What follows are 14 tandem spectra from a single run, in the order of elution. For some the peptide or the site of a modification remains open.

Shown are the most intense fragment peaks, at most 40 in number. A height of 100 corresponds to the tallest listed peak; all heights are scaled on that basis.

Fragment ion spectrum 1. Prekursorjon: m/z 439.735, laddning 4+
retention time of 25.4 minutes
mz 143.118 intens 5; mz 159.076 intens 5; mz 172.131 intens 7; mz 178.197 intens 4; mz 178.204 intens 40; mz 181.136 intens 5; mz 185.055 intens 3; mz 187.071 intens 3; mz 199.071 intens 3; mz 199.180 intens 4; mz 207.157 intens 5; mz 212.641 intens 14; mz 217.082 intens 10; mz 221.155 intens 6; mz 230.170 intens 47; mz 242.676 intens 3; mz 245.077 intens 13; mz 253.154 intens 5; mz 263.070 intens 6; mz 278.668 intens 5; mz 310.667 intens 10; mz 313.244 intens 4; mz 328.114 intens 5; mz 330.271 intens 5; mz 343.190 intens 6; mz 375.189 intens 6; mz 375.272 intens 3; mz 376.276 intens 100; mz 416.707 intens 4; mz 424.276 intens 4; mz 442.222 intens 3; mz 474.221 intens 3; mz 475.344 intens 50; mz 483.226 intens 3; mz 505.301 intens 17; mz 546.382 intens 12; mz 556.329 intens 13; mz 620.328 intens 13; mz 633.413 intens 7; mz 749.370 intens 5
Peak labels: 376.276 is y1+ +K[TMT6plex], 475.344 is y2+ +V, 546.382 is y3+ +A, 633.413 is y4+ +S, 505.301 is b2+ +K[TMT6plex]M[Oxidation], 253.154 is b2++, 620.328 is b3+ +D, 310.667 is b3++, 749.370 is b4+ +E, 375.189 is b4++, 483.226 is b6++ +TD, 556.329 is b3-CH4SO+, 416.707 is b5-H2O++, 474.221 is b6-H2O++, 330.271 is a1+, 159.076 is internal AS, 187.071 is internal DA, 199.071 is internal TD-H2O, 217.082 is internal TD, 245.077 is internal DE, 263.070 is internal M[Oxidation]D, 230.170 is intact tag
Top hit: K[TMT6plex]M[Oxidation]DETDASSAVK[TMT6plex]
Conf.: fair, 80%
Other contenders: [TMT6plex]-KM[Oxidation]DETDASSAVK[TMT6plex] - speculative, 10%
Organism: Mus musculus

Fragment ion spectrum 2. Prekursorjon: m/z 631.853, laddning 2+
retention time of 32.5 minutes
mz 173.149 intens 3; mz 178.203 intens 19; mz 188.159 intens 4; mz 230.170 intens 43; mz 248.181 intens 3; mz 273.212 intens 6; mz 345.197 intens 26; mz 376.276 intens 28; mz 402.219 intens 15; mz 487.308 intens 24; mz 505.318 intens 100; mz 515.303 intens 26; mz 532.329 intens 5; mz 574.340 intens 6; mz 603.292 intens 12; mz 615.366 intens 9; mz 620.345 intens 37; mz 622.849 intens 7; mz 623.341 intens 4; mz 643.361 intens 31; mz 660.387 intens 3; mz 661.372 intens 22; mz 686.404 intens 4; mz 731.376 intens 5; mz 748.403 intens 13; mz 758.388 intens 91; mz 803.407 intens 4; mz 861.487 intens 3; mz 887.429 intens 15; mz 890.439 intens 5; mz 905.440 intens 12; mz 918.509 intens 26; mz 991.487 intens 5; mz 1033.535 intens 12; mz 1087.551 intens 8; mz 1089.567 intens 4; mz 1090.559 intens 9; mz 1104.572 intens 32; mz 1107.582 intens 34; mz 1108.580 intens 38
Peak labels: 376.276 is y1+ +K[TMT6plex], 505.318 is y2+ +E, 620.345 is y3+ +N[Deamidated], 748.403 is y4+ +Q, 861.487 is y5+ +L, 918.509 is y6+ +G, 345.197 is b1+ +[TMT6plex]-D, 402.219 is b2+ +G, 515.303 is b3+ +L, 643.361 is b4+ +Q, 758.388 is b5+ +N[Deamidated], 887.429 is b6+ +E, 731.376 is y4-NH3+, 487.308 is a3+, 615.366 is a4+, 622.849 is precursor-H2O++, 623.341 is precursor-NH3++, 230.170 is intact tag
Top hit: [TMT6plex]-DGLQN[Deamidated]EK[TMT6plex]
Conf.: firm, 99%
Share of listed intensity explained: 67%; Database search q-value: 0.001

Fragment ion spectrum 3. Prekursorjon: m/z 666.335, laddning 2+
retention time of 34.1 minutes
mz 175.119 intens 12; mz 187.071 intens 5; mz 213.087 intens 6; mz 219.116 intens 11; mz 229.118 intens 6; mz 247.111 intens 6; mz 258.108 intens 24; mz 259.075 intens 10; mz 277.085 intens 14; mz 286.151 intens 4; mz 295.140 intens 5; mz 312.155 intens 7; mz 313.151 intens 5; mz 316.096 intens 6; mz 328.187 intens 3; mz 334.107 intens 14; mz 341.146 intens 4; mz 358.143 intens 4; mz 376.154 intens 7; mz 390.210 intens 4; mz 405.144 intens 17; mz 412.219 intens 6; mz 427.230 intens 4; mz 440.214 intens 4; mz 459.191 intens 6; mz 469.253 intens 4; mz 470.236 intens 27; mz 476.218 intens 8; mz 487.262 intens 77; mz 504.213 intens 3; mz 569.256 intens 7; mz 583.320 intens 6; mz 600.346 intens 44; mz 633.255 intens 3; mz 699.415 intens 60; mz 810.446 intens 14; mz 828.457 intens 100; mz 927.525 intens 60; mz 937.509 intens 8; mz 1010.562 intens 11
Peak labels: 175.119 is y1+ +R, 390.210 is y3+ +SQ, 487.262 is y4+ +P, 600.346 is y5+ +L, 699.415 is y6+ +V, 828.457 is y7+ +E, 927.525 is y8+ +V, 258.108 is b3+ +AGE, 405.144 is b4+ +M[Oxidation], 504.213 is b5+ +V, 633.255 is b6+ +E, 286.151 is y2-NH3+, 469.253 is y4-H2O+, 470.236 is y4-NH3+, 583.320 is y5-NH3+, 810.446 is y7-H2O+, 1010.562 is y9-CH4SO+, 341.146 is b4-CH4SO+, 440.214 is b5-CH4SO+, 569.256 is b6-CH4SO+, 476.218 is a5+, 187.071 is internal GE, 219.116 is internal M[Oxidation]V-CO, 229.118 is internal VE, 247.111 is internal M[Oxidation]V, 259.075 is internal EM[Oxidation]-H2O, 277.085 is internal EM[Oxidation], 295.140 is internal PSQ-H2O, 313.151 is internal PSQ, 316.096 is internal GEM[Oxidation]-H2O, 328.187 is internal VEV, 334.107 is internal GEM[Oxidation], 358.143 is internal EM[Oxidation]V-H2O, 376.154 is internal EM[Oxidation]V
Top hit: AGEM[Oxidation]VEVLPSQR
Conf.: firm, 99%
Share of listed intensity explained: 94%; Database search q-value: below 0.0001; Organism: Mus musculus

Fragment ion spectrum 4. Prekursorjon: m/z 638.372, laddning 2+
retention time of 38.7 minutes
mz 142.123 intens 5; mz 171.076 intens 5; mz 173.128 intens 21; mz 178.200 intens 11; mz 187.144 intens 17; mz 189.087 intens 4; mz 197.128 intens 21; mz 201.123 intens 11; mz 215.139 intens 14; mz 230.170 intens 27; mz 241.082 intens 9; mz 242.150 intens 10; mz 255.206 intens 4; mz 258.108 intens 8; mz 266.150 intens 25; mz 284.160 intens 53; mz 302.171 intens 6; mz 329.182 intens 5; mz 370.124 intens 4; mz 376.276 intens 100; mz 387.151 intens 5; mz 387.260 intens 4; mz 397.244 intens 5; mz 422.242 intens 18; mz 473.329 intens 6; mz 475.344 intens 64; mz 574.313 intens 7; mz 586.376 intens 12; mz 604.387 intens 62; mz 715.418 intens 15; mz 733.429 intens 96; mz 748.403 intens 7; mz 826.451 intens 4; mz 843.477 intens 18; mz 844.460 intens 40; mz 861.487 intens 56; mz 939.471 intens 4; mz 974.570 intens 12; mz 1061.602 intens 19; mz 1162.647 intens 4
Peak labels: 376.276 is y1+ +K[TMT6plex], 475.344 is y2+ +V, 604.387 is y3+ +E, 733.429 is y4+ +E, 861.487 is y5+ +Q, 974.570 is y6+ +L, 1061.602 is y7+ +S, 1162.647 is y8+ +T, 215.139 is b2+ +IT, 302.171 is b3+ +S, 586.376 is y3-H2O+, 715.418 is y4-H2O+, 843.477 is y5-H2O+, 844.460 is y5-NH3+, 422.242 is y5-H2O++, 197.128 is b2-H2O+, 284.160 is b3-H2O+, 397.244 is b4-H2O+, 187.144 is a2+, 171.076 is internal TS-H2O, 173.128 is internal SL-CO, 189.087 is internal TS, 201.123 is internal SL, 242.150 is internal LQ, 258.108 is internal QE, 329.182 is internal SLQ, 387.151 is internal QEE, 230.170 is intact tag
Top hit: ITSLQEEVK[TMT6plex]
Conf.: firm, 99%
Share of listed intensity explained: 89%; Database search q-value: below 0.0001; Organism: Mus musculus

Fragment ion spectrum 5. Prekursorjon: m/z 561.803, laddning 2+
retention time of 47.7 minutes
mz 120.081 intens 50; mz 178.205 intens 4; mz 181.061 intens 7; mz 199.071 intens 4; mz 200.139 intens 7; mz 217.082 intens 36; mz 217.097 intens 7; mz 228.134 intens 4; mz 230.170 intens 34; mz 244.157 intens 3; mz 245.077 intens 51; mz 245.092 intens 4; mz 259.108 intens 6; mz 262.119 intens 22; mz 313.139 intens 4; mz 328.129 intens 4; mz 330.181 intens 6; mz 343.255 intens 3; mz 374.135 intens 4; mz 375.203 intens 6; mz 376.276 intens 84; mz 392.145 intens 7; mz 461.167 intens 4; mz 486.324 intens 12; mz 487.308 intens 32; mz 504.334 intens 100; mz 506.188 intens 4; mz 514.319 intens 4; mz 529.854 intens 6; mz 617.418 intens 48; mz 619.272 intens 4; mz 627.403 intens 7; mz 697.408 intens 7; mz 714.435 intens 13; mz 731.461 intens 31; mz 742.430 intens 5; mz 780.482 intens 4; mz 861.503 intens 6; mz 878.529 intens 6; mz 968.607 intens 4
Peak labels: 376.276 is y1+ +K[TMT6plex], 504.334 is y2+ +Q, 617.418 is y3+ +L, 731.461 is y4+ +N, 878.529 is y5+ +F, 245.077 is b2+ +DE, 392.145 is b3+ +F, 506.188 is b4+ +N, 619.272 is b5+ +L, 486.324 is y2-H2O+, 487.308 is y2-NH3+, 714.435 is y4-NH3+, 861.503 is y5-NH3+, 374.135 is b3-H2O+, 217.082 is a2+, 200.139 is internal NL-CO, 228.134 is internal NL, 262.119 is internal FN, 375.203 is internal FNL, 120.081 is imm F, 230.170 is intact tag
Top hit: DEFNLQK[TMT6plex]
Conf.: firm, 98%
Share of listed intensity explained: 86%; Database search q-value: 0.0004; Organism: Mus musculus

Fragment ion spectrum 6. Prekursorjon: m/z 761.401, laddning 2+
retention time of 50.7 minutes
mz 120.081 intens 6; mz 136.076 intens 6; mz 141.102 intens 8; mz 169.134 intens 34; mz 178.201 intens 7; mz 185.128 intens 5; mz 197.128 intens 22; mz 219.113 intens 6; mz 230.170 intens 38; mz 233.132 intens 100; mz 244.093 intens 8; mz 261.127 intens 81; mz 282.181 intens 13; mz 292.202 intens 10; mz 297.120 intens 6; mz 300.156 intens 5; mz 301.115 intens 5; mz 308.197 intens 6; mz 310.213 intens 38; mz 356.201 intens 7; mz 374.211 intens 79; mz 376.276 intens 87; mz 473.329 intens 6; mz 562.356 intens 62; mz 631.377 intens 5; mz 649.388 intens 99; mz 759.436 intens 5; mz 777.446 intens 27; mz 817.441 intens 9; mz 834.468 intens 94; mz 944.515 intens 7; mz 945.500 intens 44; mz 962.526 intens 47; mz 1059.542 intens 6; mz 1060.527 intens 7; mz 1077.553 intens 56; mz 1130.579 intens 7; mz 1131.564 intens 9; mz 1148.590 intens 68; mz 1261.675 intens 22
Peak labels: 376.276 is y1+ +K[TMT6plex], 562.356 is y2+ +W, 649.388 is y3+ +S, 777.446 is y4+ +Q, 834.468 is y5+ +G, 962.526 is y6+ +Q, 1077.553 is y7+ +D, 1148.590 is y8+ +A, 1261.675 is y9+ +L, 261.127 is b2+ +M[Oxidation]L, 374.211 is b3+ +L, 631.377 is y3-H2O+, 759.436 is y4-H2O+, 817.441 is y5-NH3+, 944.515 is y6-H2O+, 945.500 is y6-NH3+, 1059.542 is y7-H2O+, 1060.527 is y7-NH3+, 1130.579 is y8-H2O+, 1131.564 is y8-NH3+, 197.128 is b2-CH4SO+, 310.213 is b3-CH4SO+, 356.201 is b3-H2O+, 233.132 is a2+, 185.128 is internal LA, 244.093 is internal DQ, 300.156 is internal LAD, 301.115 is internal DQG, 230.170 is intact tag
Top hit: M[Oxidation]LLADQGQSWK[TMT6plex]
Conf.: firm, 99%
Share of listed intensity explained: 91%; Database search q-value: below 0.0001

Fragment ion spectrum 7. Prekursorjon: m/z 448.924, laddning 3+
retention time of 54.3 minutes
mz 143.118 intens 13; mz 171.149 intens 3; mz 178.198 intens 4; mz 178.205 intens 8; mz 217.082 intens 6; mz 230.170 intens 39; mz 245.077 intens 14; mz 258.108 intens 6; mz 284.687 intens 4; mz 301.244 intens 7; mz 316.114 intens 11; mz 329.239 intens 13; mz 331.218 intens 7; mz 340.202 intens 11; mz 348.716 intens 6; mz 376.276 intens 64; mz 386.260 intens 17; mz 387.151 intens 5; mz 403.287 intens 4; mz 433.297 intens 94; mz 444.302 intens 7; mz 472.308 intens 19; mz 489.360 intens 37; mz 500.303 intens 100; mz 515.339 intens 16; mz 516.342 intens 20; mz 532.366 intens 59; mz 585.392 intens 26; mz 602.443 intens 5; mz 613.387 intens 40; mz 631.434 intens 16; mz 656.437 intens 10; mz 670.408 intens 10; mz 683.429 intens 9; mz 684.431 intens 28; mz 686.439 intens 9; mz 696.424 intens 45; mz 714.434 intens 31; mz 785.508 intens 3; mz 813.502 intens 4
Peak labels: 376.276 is y1+ +K[TMT6plex], 489.360 is y2+ +L, 602.443 is y3+ +L, 143.118 is a2+, 230.170 is intact tag
Top hit: AVDEAADALLK[TMT6plex]
Conf.: fair, 65%

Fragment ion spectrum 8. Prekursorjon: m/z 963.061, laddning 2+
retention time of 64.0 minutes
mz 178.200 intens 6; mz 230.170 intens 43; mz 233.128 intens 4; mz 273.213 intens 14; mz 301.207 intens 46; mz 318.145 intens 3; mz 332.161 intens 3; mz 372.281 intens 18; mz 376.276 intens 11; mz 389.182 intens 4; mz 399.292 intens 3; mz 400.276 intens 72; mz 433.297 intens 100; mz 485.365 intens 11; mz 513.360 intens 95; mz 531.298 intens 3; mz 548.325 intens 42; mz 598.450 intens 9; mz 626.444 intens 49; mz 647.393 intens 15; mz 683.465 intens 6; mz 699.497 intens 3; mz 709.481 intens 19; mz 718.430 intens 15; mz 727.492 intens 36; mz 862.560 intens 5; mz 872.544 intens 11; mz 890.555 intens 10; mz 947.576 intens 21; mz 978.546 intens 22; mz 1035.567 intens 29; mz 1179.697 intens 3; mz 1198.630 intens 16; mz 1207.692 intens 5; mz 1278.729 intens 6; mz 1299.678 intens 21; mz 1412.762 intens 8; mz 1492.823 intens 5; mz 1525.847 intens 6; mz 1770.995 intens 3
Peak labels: 376.276 is y1+ +K[TMT6plex], 433.297 is y2+ +G, 548.325 is y3+ +N[Deamidated], 647.393 is y4+ +V, 718.430 is y5+ +A, 978.546 is y7+ +PY, 1035.567 is y8+ +G, 1198.630 is y9+ +Y, 1299.678 is y10+ +T, 1412.762 is y11+ +I, 1525.847 is y12+ +L, 301.207 is b1+ +[TMT6plex]-A, 400.276 is b2+ +V, 513.360 is b3+ +L, 626.444 is b4+ +I, 727.492 is b5+ +T, 890.555 is b6+ +Y, 947.576 is b7+ +G, 1207.692 is b9+ +PY, 1278.729 is b10+ +A, 1492.823 is b12+ +VN[Deamidated], 531.298 is y3-NH3+, 709.481 is b5-H2O+, 872.544 is b6-H2O+, 273.213 is a1+, 372.281 is a2+, 485.365 is a3+, 598.450 is a4+, 699.497 is a5+, 862.560 is a6+, 1179.697 is a9+, 318.145 is internal YGP, 332.161 is internal PYA, 389.182 is internal GPYA, 230.170 is intact tag
Top hit: [TMT6plex]-AVLITYGPYAVN[Deamidated]GK[TMT6plex]
Conf.: firm, 99%
Share of listed intensity explained: 97%; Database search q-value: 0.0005; Organism: Mus musculus

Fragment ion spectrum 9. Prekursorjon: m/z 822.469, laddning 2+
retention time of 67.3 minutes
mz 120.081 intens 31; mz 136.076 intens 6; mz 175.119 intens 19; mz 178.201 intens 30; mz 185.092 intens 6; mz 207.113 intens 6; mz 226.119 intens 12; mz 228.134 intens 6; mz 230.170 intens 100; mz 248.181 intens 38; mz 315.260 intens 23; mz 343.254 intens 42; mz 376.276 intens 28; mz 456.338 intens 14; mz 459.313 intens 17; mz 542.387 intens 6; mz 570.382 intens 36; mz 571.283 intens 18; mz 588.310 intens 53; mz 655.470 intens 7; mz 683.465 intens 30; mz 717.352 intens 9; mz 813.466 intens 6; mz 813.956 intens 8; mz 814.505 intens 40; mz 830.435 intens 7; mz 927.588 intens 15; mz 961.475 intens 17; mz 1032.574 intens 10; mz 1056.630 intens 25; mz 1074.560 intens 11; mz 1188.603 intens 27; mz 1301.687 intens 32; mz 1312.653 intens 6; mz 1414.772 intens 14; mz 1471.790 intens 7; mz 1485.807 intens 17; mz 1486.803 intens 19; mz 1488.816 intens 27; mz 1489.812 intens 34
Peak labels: 175.119 is y1+ +R, 588.310 is y5+, 717.352 is y6+ +E, 830.435 is y7+ +I, 961.475 is y8+ +M, 1074.560 is y9+ +I, 1188.603 is y10+ +N, 1301.687 is y11+ +L, 343.254 is b1+ +[TMT6plex]-L, 456.338 is b2+ +L, 570.382 is b3+ +N, 683.465 is b4+ +I, 814.505 is b5+ +M, 927.588 is b6+ +I, 1056.630 is b7+ +E, 571.283 is y5-NH3+, 315.260 is a1+, 542.387 is a3+, 655.470 is a4+, 813.466 is precursor-H2O++, 813.956 is precursor-NH3++, 226.119 is internal PQ, 228.134 is internal LN, 230.170 is intact tag
Top hit: [TMT6plex]-LLNIMIEPQSTR
Conf.: firm, 99%
Share of listed intensity explained: 66%; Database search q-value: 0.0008; Organism: Mus musculus

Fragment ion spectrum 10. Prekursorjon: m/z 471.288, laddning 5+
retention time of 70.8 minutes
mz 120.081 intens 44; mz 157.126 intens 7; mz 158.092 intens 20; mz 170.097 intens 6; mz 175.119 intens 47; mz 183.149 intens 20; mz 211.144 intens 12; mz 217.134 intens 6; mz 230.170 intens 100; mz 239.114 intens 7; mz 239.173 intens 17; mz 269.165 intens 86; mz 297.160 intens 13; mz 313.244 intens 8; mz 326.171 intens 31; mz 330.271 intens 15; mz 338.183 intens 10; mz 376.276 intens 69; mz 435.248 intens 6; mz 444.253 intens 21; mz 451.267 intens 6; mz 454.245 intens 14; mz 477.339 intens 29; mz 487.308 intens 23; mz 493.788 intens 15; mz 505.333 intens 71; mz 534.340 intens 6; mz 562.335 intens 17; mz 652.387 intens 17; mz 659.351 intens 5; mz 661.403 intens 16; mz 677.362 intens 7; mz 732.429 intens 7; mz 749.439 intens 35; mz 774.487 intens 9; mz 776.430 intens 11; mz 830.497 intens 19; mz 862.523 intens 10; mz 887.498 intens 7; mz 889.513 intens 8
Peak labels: 376.276 is y1+ +K[TMT6plex], 652.387 is y3+ +FE, 749.439 is y4+ +P, 862.523 is y5+ +L, 505.333 is b2+ +K[TMT6plex]F, 830.497 is b5+ +PLD, 487.308 is y2-H2O+, 330.271 is a1+, 477.339 is a2+, 326.171 is internal PLD, 338.183 is internal THV, 451.267 is internal ITHV, 562.335 is internal PLITH, 661.403 is internal PLITHV, 120.081 is imm F, 230.170 is intact tag
Top hit: K[TMT6plex]FPLDPLITHVLPFEK[TMT6plex]
Conf.: good, 85%
Share of listed intensity explained: 58%; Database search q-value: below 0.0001; Organism: Mus musculus

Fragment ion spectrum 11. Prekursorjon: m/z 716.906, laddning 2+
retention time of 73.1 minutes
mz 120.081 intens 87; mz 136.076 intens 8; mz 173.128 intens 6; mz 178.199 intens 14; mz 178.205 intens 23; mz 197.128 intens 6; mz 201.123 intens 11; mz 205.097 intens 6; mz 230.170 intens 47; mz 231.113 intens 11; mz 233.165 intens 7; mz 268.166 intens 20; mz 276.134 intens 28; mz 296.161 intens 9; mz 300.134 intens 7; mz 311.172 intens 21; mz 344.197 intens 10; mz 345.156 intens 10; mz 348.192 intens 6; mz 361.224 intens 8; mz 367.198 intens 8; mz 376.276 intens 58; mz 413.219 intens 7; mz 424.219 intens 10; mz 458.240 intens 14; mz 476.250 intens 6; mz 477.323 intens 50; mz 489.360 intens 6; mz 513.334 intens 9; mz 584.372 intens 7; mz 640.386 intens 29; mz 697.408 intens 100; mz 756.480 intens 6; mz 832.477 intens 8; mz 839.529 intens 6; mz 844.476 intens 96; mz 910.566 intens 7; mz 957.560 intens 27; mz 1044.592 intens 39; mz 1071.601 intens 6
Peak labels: 376.276 is y1+ +K[TMT6plex], 477.323 is y2+ +T, 640.386 is y3+ +Y, 697.408 is y4+ +G, 844.476 is y5+ +F, 957.560 is y6+ +L, 1044.592 is y7+ +S, 276.134 is b3+ +AGF, 476.250 is b5+ +LS, 458.240 is b5-H2O+, 173.128 is internal LS-CO, 201.123 is internal LS, 205.097 is internal GF, 348.192 is internal FLS, 120.081 is imm F, 136.076 is imm Y, 230.170 is intact tag
Top hit: AGFLSLFGYTK[TMT6plex]
Conf.: firm, 99%
Share of listed intensity explained: 73%; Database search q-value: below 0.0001; Organism: Mus musculus

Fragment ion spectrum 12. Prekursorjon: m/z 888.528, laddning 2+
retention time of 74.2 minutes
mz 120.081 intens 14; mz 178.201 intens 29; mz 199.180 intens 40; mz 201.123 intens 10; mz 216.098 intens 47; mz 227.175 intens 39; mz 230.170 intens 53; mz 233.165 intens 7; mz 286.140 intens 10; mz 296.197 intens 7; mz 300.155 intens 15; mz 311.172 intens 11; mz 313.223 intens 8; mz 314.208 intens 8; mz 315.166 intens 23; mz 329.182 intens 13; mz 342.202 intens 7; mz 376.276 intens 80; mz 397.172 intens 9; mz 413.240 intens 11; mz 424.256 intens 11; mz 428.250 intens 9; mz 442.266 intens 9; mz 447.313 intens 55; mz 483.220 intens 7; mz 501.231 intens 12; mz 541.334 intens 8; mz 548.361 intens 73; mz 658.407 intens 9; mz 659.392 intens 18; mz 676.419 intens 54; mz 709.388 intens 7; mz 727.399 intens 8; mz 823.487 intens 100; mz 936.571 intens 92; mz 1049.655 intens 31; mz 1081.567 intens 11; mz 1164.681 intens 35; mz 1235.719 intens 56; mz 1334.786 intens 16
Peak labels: 376.276 is y1+ +K[TMT6plex], 447.313 is y2+ +A, 548.361 is y3+ +T, 676.419 is y4+ +Q, 823.487 is y5+ +F, 936.571 is y6+ +L, 1049.655 is y7+ +I, 1164.681 is y8+ +D, 1235.719 is y9+ +A, 1334.786 is y10+ +V, 227.175 is b2+ +LL, 314.208 is b3+ +S, 442.266 is b4+ +Q, 541.334 is b5+ +V, 727.399 is b7+ +AD, 658.407 is y4-H2O+, 659.392 is y4-NH3+, 296.197 is b3-H2O+, 424.256 is b4-H2O+, 709.388 is b7-H2O+, 199.180 is a2+, 201.123 is internal LS, 216.098 is internal SQ, 286.140 is internal VAD, 300.155 is internal ADI, 311.172 is internal LSQ-H2O, 315.166 is internal SQV, 329.182 is internal LSQ, 342.202 is internal DIL, 413.240 is internal ADIL, 428.250 is internal LSQV, 120.081 is imm F, 230.170 is intact tag
Top hit: LLSQVADILFQTAK[TMT6plex]
Conf.: firm, 99%
Share of listed intensity explained: 92%; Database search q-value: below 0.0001; Organism: Mus musculus

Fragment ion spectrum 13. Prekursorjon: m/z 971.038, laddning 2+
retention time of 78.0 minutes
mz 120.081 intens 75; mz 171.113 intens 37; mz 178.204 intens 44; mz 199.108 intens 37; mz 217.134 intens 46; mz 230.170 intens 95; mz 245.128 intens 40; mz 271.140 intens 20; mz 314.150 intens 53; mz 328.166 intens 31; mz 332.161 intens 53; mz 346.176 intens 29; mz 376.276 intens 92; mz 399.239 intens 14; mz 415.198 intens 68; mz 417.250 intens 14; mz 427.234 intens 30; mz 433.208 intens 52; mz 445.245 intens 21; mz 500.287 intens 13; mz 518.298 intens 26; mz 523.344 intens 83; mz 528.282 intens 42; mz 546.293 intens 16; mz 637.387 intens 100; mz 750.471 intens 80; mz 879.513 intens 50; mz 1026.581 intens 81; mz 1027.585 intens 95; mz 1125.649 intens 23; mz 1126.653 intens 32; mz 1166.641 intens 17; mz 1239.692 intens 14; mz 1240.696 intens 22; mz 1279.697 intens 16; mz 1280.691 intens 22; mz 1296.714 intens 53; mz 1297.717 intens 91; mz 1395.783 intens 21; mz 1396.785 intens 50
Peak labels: 376.276 is y1+ +K[TMT6plex], 523.344 is y2+ +F, 637.387 is y3+ +N, 750.471 is y4+ +L, 879.513 is y5+ +E, 1026.581 is y6+ +F, 1125.649 is y7+ +V, 1239.692 is y8+ +N, 1296.714 is y9+ +G, 1395.783 is y10+ +V, 199.108 is b2+ +TP, 346.176 is b3+ +F, 433.208 is b4+ +S, 546.293 is b5+ +L, 1279.697 is y9-NH3+, 328.166 is b3-H2O+, 415.198 is b4-H2O+, 528.282 is b5-H2O+, 171.113 is a2+, 518.298 is a5+, 217.134 is internal PF-CO, 245.128 is internal PF, 271.140 is internal VGN, 314.150 is internal PFS-H2O, 332.161 is internal PFS, 445.245 is internal PFSL, 120.081 is imm F, 230.170 is intact tag, 1027.585 is y6+ isotope, 1126.653 is y7+ isotope, 1280.691 is y9-NH3+ isotope
Top hit: TPFSLVGNVFELNFK[TMT6plex]
Conf.: firm, 99%
Share of listed intensity explained: 84%; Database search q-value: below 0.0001; Organism: Mus musculus

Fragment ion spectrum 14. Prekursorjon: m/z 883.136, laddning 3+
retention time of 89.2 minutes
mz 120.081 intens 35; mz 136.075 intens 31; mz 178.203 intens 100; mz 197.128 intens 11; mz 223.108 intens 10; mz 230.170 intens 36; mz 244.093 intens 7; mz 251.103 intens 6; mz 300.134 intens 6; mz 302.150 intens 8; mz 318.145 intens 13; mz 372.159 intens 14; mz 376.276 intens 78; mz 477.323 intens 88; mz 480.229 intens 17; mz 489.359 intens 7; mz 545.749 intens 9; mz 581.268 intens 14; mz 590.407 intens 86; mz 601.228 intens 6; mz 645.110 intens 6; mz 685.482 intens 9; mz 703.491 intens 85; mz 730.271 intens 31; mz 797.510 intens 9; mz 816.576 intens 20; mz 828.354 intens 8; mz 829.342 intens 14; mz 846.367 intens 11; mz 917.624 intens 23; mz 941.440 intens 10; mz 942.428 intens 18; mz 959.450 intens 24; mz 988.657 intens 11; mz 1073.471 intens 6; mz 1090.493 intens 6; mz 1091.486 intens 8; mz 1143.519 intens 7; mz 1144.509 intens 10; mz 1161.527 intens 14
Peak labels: 376.276 is y1+ +K[TMT6plex], 477.323 is y2+ +T, 590.407 is y3+ +L, 703.491 is y4+ +I, 816.576 is y5+ +I, 917.624 is y6+ +T, 988.657 is y7+ +A, 846.367 is b7+, 959.450 is b8+ +L, 1090.493 is b9+ +M, 1161.527 is b10+ +A, 685.482 is y4-H2O+, 372.159 is b3-NH3+, 601.228 is b5-NH3+, 730.271 is b6-NH3+, 828.354 is b7-H2O+, 829.342 is b7-NH3+, 941.440 is b8-H2O+, 942.428 is b8-NH3+, 1073.471 is b9-NH3+, 1143.519 is b10-H2O+, 1144.509 is b10-NH3+, 223.108 is internal SY-CO, 244.093 is internal NE, 251.103 is internal SY, 120.081 is imm F, 136.075 is imm Y, 230.170 is intact tag, 1091.486 is b9+ isotope
Top hit: QLM[Oxidation]DNEVLMAFTSYATIILTK[TMT6plex]
Conf.: firm, 99%
Share of listed intensity explained: 78%; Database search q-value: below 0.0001; Organism: Mus musculus

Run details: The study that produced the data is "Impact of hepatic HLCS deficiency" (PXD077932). Species of origin: Mus musculus. Enzymatic digestion was performed using trypsin. MS2 spectra: HCD, acquired on Orbitrap Fusion Lumos.